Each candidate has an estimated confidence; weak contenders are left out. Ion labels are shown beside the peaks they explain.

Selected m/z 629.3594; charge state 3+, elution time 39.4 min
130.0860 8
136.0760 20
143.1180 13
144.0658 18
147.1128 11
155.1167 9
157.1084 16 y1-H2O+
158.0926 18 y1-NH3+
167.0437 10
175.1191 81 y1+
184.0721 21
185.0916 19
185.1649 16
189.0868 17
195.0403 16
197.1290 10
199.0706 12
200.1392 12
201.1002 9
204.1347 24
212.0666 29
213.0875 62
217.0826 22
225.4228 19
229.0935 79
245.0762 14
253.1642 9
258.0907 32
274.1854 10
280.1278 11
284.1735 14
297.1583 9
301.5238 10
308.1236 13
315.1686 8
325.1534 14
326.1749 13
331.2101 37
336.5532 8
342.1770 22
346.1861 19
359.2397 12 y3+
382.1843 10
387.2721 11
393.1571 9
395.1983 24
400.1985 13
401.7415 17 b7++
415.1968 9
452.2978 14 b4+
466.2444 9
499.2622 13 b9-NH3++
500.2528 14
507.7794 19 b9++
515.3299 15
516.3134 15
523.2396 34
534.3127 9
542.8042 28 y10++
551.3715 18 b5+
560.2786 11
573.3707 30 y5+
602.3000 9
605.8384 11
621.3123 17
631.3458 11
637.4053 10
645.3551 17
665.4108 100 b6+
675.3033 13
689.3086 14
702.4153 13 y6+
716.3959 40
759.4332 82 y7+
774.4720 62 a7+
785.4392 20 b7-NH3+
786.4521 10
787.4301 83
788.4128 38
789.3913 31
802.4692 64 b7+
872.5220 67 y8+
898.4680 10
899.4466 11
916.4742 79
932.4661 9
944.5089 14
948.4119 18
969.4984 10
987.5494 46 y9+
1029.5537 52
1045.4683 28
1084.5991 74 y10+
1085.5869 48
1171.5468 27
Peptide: RPVVVNHPDLGETIAIR
Estimated confidence: 99%
Could also be: none close
Monoisotopic mass: 1885.0534 Da | Mass error: +1.6 ppm | Cleavages seen: 11 of 16 | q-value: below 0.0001 | Species: Streptomyces peucetius | Precursor neutral mass: 1885.056 Da | Order taken from the database: R1-V4, T13-I14, A15-I16
Probably co-isolated: NNLEAAEEIVR, 2+, precursor 629.33. Ions: b2+ 229.0935, y2+ 274.1854, b3+ 342.1770, y3+ 387.2721, y4+ 516.3134, y5+ 645.3551, y6+ 716.3959, y7+ 787.4301, y8+ 916.4742, y9+ 1029.5537

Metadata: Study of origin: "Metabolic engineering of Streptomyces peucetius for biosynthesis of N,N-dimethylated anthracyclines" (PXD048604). The sample was prepared from Streptomyces peucetius subsp. caesius. Digestion of the proteins employed trypsin. Tandem mass spectra were obtained on Q Exactive HF by means of HCD fragmentation.